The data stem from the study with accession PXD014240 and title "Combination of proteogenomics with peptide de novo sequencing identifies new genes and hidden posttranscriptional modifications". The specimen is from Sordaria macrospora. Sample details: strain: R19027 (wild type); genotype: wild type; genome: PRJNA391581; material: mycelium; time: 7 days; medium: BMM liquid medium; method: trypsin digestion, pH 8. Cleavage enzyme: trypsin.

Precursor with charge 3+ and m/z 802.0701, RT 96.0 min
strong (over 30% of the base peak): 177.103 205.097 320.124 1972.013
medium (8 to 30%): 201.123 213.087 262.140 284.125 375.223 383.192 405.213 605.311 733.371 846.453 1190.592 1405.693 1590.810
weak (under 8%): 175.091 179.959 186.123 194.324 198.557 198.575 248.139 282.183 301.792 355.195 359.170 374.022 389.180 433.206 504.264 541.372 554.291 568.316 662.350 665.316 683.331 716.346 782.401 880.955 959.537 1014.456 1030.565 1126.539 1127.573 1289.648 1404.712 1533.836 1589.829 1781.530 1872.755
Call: GFDIPDAVGKDVC(cam)ALLQTEIDK, fairly confident
Modifications: carbamidomethylation on C13; Error: -4.4 ppm; Explained intensity: 73%; Bond coverage: 14 of 21; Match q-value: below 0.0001; Taxon: Sordaria macrospora
Peak assignments:
y_2 262.140
y_3 375.223
y_4 504.264
y_5 605.311
y_6 733.371
y_7 846.453
y_8 959.537
y_9 1030.565
y_10 1190.592
y_12 1404.712
y_14 1589.829
y_18 1972.013
b_2 205.097
b_3 320.124
b_4 433.206
y_6-NH3 716.346
a_2 177.103
a_4 405.213
int(GK) 186.123
int(PD) 213.087
int(PDA) 284.125
int(PDAV) 383.192